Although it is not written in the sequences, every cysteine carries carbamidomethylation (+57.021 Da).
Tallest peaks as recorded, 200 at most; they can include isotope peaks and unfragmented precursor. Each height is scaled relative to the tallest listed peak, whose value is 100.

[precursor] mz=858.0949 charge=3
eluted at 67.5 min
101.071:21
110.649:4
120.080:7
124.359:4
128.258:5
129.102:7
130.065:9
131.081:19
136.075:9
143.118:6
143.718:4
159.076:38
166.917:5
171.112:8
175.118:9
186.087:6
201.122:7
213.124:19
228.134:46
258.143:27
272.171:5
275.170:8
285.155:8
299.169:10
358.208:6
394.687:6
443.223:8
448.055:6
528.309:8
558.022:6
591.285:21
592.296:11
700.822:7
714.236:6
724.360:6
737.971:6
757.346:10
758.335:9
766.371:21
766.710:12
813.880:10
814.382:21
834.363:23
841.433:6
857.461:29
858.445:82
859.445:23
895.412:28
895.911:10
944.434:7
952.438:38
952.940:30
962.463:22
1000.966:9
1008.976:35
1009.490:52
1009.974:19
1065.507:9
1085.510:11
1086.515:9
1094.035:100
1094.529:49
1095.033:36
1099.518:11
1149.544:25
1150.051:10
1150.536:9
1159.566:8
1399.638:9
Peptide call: SAVQGLLNYINNWHKQDTSMRP
Match confidence: 99%
Modified residues: none; Chemical formula: C112H174N34O34S; Error: -0.9 ppm; Explained intensity: 60%; Bonds covered: 15 of 21; From protein: Izumo sperm-egg fusion protein 4 (IZUMO4, Q1ZYL8); Protein positions: 165-186; Neutral mass: 2571.263 Da; Residues the ladder does not order: S1-A2, N12-W13, Q16-D17, T18-M20, R21-P22
Marked peaks: 101.071 (immonium Q), 131.081 (a2), 136.075 (immonium Y), 143.118 (int. AV-CO), 159.076 (b2), 171.112 (int. AV), 186.087 (int. QG), 228.134 (int. VQ), 258.143 (b3), 272.171 (y2), 285.155 (int. VQG), 299.169 (int. AVQ), 443.223 (b5), 591.285 (y5), 757.346 (y12++), 813.880 (y13++), 834.363 (y7), 895.412 (y14++), 895.911 (y14++ iso1), 952.438 (y15++), 952.940 (y15++ iso1), 962.463 (y8), 1008.976 (y16++), 1065.507 (y17++), 1085.510 (y18-NH3++), 1094.035 (y18++), 1094.529 (y18++ iso1), 1095.033 (y18++ iso2), 1099.518 (y9), 1149.544 (y19-NH3++), 1150.051 (y19-NH3++ iso1), 1399.638 (y11)

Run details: Species: Homo sapiens. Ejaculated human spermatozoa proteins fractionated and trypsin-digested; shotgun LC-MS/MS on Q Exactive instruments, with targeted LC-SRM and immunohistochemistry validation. Recorded for this sample: material: ejaculated spermatozoa. Ion dissociation was performed by HCD.